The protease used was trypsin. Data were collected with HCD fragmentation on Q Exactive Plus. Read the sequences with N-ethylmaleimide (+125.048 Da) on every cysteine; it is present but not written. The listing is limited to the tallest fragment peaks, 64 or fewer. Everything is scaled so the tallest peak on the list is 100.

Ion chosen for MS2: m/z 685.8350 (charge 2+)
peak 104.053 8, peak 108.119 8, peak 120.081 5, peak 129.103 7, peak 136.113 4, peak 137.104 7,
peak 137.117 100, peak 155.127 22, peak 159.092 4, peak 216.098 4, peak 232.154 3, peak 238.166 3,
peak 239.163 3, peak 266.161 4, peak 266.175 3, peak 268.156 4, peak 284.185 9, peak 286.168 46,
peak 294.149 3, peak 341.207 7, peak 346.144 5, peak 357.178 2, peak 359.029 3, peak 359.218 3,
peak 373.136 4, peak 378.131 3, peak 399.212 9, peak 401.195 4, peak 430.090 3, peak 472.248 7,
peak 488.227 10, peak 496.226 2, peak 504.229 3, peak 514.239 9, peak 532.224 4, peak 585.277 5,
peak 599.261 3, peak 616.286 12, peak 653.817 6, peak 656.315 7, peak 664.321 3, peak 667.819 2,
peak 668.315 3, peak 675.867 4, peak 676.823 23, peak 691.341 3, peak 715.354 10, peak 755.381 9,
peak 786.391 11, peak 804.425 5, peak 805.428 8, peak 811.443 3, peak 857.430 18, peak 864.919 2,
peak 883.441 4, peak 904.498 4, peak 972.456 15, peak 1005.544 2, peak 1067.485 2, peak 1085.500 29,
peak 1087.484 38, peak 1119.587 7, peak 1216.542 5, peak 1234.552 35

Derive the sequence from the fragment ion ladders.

Taking the precursor at m/z 685.8350 with its charge of 2+, we get a neutral mass of 1369.655 Da.

The y ions, taken from the C-terminus, build up from water plus a proton (19.018):
y1 155.127: +136.109 = K(+8.01)
y2 286.168: +131.041 = M
y3 401.195: +115.027 = D
y4 488.227: +87.032 = S
y5 616.286: +128.059 = Q
y6 715.354: +99.068 = V
y7 786.391: +71.037 = A
y8 857.430: +71.039 = A
y9 972.456: +115.026 = D
y10 1087.484: +115.028 = D
y11 1234.552: +147.068 = F
The gap from the last y ion to the whole peptide (MH+) is 136.11, which corresponds to K(+8.01)

Beginning at a proton (1.007), read the b ions from the N-terminus:
b 284.185: +283.178 = a gap (residues unknown)
b 399.212: +115.027 = D
b 514.239: +115.027 = D
b 585.277: +71.038 = A
b 656.315: +71.038 = A
b 755.381: +99.066 = V
b 883.441: +128.060 = Q
b 1085.500: +202.059 = a gap (could be A + M, or D + S, in either order)
b 1216.542: +131.042 = M
The gap from the last b ion to the whole peptide (MH+, less water) is 136.11, which corresponds to K(+8.01)

It matches K(+8)FDDAAVQSDMK(+8), which is 1369.652 Da by calculation.

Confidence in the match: 99%
Explained peaks:
| m/z | ion |
|---|---|
| 104.053 | imm. M |
| 120.081 | imm. F |
| 137.117 | y1-H2O |
| 155.127 | y1 |
| 216.098 | internal QS |
| 266.175 | b2-H2O |
| 268.156 | y2-H2O |
| 284.185 | b2 |
| 286.168 | y2 |
| 357.178 | internal DAAV |
| 373.136 | internal DDAA |
| 378.131 | internal FDD |
| 399.212 | b3 |
| 401.195 | y3 |
| 488.227 | y4 |
| 496.226 | b4-H2O |
| 514.239 | b4 |
| 585.277 | b5 |
| 599.261 | y5-NH3 |
| 616.286 | y5 |
| 656.315 | b6 |
| 676.823 | precursor-H2O++ |
| 715.354 | y6 |
| 755.381 | b7 |
| 786.391 | y7 |
| 857.430 | y8 |
| 883.441 | b8 |
| 972.456 | y9 |
| 1067.485 | b10-H2O |
| 1085.500 | b10 |
| 1087.484 | y10 |
| 1216.542 | b11 |
| 1234.552 | y11 |